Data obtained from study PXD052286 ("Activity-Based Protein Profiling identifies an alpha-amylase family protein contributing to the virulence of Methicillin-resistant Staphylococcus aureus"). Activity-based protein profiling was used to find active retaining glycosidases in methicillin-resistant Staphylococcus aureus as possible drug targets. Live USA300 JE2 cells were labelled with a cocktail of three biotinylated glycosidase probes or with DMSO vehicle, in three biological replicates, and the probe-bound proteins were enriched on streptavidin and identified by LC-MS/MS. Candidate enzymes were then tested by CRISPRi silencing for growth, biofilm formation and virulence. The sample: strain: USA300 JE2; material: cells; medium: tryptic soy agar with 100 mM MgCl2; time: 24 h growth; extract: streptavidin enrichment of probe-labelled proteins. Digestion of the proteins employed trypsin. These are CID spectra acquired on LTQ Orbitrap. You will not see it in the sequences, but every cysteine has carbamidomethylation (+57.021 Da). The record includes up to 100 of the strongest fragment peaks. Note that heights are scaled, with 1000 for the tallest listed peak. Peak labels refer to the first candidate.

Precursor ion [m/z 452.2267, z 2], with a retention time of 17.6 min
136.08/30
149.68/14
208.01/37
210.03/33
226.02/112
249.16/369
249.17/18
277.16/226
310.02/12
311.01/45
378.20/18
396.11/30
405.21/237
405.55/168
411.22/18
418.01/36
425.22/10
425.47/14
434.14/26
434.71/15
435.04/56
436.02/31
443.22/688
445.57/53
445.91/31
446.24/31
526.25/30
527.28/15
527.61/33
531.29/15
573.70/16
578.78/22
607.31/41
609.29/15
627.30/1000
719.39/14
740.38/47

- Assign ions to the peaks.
    411.22 y3
  526.25 y4
  627.30 y5
  740.38 y6
  277.16 b2
  378.20 b3
  609.29 y5-H2O
  249.16 a2
  443.22 precursor-H2O²⁺
  136.08 Y immonium

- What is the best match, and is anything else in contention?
    YLTDTYK	95%

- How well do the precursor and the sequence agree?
  Theoretical m/z = 452.2266, thus error = +0.3 ppm.

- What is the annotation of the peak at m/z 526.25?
  The peak at m/z 526.25 belongs to y4, i.e. the last 4 residues (DTYK), charge 1+.